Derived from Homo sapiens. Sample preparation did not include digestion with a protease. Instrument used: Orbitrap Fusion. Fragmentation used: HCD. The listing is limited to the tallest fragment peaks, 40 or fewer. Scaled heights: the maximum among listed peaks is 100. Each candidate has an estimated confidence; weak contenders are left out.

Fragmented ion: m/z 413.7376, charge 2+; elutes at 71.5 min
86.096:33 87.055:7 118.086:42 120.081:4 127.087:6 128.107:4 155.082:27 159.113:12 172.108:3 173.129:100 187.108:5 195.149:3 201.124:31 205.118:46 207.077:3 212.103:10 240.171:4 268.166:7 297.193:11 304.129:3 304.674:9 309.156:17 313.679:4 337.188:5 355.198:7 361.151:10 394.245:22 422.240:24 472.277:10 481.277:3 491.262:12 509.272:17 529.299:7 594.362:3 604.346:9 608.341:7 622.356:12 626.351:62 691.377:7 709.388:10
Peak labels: 86.096 -> imm. L/I, 118.086 -> y1, 127.087 -> internal PG-CO, 155.082 -> internal PG, 173.129 -> a2, 187.108 -> y2-H2O, 201.124 -> b2, 205.118 -> y2, 212.103 -> internal GPG, 268.166 -> internal LPG, 309.156 -> internal PGPG, 337.188 -> b4-H2O, 355.198 -> b4, 422.240 -> internal PGPGL, 472.277 -> y5, 481.277 -> a6, 491.262 -> b6-H2O, 509.272 -> b6, 529.299 -> y6, 594.362 -> a7, 604.346 -> b7-H2O, 608.341 -> y7-H2O, 622.356 -> b7, 626.351 -> y7, 691.377 -> b8-H2O, 709.388 -> b8
Candidates:
1) SLPGPGLSV: very high
Matched intensity: 84%
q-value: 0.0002
Species: Homo sapiens
Neutral mass: 825.461 Da
Order not shown by the fragments: S1-L2, P5-G6